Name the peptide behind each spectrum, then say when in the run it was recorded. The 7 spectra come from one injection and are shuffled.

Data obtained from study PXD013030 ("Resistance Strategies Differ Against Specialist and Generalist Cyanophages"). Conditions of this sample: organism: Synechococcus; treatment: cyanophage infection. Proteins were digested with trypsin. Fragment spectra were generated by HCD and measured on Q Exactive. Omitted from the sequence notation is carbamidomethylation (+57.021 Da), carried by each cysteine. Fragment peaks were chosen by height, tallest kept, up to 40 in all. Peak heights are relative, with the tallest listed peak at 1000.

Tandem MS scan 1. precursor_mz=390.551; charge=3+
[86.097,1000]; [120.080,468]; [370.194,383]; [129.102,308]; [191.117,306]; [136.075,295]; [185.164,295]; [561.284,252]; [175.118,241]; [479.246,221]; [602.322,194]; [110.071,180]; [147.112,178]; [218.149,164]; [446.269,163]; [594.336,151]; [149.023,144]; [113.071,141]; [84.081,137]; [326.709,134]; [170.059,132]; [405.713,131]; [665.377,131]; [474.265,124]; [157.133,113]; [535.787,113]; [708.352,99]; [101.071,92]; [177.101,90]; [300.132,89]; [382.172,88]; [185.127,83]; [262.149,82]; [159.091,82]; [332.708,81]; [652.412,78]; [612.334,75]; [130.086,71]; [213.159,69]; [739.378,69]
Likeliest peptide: VLFAHQAVER
Conf.: very high
Alternative assignments: none in contention
What each peak is:
y1: 175.118
y4: 474.265
y5: 602.322
y6: 739.378
y6²⁺: 370.194
y7²⁺: 405.713
y8²⁺: 479.246
y9²⁺: 535.787
b2: 213.159
a2: 185.164
L/I immonium: 86.097
Q immonium: 101.071
H immonium: 110.071
F immonium: 120.080
Recorded at 93.6 min

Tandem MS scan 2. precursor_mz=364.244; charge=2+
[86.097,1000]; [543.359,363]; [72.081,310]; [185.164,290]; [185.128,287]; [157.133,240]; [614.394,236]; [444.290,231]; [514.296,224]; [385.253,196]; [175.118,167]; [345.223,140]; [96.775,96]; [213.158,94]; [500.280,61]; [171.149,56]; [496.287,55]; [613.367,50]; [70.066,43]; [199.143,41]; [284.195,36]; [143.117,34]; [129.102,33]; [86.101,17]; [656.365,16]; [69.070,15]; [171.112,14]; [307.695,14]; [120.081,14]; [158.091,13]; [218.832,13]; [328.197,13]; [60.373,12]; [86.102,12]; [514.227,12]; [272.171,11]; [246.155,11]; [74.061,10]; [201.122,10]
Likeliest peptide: IAVVVAR
Conf.: very high
Alternative assignments: none in contention
What each peak is:
y1: 175.118
y2: 246.155
y3: 345.223
y4: 444.290
y5: 543.359
y6: 614.394
b2: 185.128
b3: 284.195
y1-NH3: 158.091
y3-NH3: 328.197
a2: 157.133
internal-AV-CO: 143.117
internal-AV: 171.112
internal-VV-CO: 171.149
internal-VV: 199.143
V immonium: 72.081
L/I immonium: 86.097
Recorded at 88.0 min

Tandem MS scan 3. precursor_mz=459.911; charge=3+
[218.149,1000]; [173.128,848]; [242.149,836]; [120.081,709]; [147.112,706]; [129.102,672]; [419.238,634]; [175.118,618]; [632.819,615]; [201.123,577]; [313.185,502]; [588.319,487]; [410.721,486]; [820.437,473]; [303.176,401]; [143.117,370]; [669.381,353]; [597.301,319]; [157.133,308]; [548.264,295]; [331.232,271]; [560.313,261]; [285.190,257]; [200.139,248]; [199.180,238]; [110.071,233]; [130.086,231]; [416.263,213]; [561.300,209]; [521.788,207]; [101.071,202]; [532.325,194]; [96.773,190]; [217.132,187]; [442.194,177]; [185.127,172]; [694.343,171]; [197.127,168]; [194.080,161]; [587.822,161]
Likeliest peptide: LACNHLHIPFR
Conf.: very high
Alternative assignments: none in contention
What each peak is:
y1: 175.118
y3: 419.238
y4: 532.325
y5: 669.381
y9²⁺: 597.301
y10²⁺: 632.819
b2: 185.127
a2: 157.133
H immonium: 110.071
F immonium: 120.081
Recorded at 123.8 min

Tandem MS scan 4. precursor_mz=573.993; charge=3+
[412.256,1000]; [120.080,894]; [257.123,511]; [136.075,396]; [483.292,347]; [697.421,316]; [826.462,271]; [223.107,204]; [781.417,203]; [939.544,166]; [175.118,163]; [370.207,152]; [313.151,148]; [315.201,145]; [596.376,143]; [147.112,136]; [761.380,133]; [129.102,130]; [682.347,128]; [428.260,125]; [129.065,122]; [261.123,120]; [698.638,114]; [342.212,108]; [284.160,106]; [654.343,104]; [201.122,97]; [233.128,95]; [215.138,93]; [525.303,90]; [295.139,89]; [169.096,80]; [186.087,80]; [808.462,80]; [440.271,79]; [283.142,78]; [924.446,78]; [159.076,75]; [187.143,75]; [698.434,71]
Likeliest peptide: AGQLPSQVLETLAPPAK
Conf.: very high
Alternative assignments: none in contention
What each peak is:
y1: 147.112
y3: 315.201
y4: 412.256
y5: 483.292
y6: 596.376
y7: 697.421
y8: 826.462
y9: 939.544
b2: 129.065
b3: 257.123
b4: 370.207
b7: 682.347
b8: 781.417
y1-H2O: 129.102
y2-NH3: 201.122
a4: 342.212
internal-AP: 169.096
internal-GQ: 186.087
internal-TL-CO: 187.143
internal-TL: 215.138
internal-PSQ-H2O: 295.139
internal-PSQ: 313.151
internal-PSQVL: 525.303
internal-PSQVLE: 654.343
Recorded at 185.0 min

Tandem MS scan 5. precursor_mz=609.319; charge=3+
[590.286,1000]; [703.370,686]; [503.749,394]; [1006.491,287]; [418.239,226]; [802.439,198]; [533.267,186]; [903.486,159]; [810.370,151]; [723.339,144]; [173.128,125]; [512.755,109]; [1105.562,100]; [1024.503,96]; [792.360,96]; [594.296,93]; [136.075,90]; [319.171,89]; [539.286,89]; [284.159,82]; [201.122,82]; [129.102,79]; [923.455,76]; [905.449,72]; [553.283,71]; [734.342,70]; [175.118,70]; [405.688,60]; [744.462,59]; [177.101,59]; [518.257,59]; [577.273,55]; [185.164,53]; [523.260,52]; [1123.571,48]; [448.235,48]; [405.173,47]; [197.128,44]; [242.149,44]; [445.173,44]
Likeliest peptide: TGHNLAESLTVIGDVSGR
Conf.: very high
Alternative assignments: none in contention
What each peak is:
y1: 175.118
y3: 319.171
y4: 418.239
y5: 533.267
y6: 590.286
y7: 703.370
y8: 802.439
y9: 903.486
b5: 523.260
b6: 594.296
b7: 723.339
b8: 810.370
b8²⁺: 405.688
b9: 923.455
b10: 1024.503
b10²⁺: 512.755
b11: 1123.571
b6-NH3: 577.273
b8-H2O: 792.360
b9-H2O: 905.449
b10-H2O: 1006.491
b10-H2O²⁺: 503.749
b11-H2O: 1105.562
b11-H2O²⁺: 553.283
internal-SL-CO: 173.128
internal-SL: 201.122
Recorded at 168.0 min

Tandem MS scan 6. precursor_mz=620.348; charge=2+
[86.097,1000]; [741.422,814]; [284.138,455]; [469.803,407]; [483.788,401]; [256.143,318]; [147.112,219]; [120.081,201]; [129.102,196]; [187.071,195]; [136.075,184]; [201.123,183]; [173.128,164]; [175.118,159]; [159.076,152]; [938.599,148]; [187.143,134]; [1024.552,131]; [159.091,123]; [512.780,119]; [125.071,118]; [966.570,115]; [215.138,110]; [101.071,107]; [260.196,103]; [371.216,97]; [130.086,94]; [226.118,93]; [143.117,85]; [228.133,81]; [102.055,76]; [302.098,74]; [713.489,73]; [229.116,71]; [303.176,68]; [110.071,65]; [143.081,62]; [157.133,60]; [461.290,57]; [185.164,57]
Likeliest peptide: DADPQQLLVLK
Conf.: very high
Alternative assignments: none in contention
What each peak is:
y1: 147.112
y2: 260.196
y6: 713.489
y8: 938.599
y8²⁺: 469.803
b2: 187.071
b3: 302.098
y1-H2O: 129.102
y1-NH3: 130.086
y8-NH3²⁺: 461.290
a2: 159.076
L/I immonium: 86.097
Q immonium: 101.071
Recorded at 165.5 min

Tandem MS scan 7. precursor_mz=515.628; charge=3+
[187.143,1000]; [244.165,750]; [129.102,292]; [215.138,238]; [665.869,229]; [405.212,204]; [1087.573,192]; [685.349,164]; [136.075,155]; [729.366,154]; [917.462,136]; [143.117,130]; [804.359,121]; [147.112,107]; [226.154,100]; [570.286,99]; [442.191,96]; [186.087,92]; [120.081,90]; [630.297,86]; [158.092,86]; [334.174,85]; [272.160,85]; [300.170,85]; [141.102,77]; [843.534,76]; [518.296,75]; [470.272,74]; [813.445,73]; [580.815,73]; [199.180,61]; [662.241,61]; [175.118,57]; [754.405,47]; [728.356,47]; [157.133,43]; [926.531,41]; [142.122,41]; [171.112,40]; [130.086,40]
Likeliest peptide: TIGIYAIKPSAADPK
Conf.: very high
Alternative assignments: none in contention
What each peak is:
y1: 147.112
y2: 244.165
y7: 685.349
y8: 813.445
y9: 926.531
y11²⁺: 580.815
y13²⁺: 665.869
b2: 215.138
b3: 272.160
y1-H2O: 129.102
y1-NH3: 130.086
y2-H2O: 226.154
y6-H2O: 570.286
y7-H2O²⁺: 334.174
a2: 187.143
internal-IG-CO: 143.117
internal-IG: 171.112
internal-GIYA: 405.212
internal-PSAAD: 442.191
Y immonium: 136.075
Recorded at 129.2 min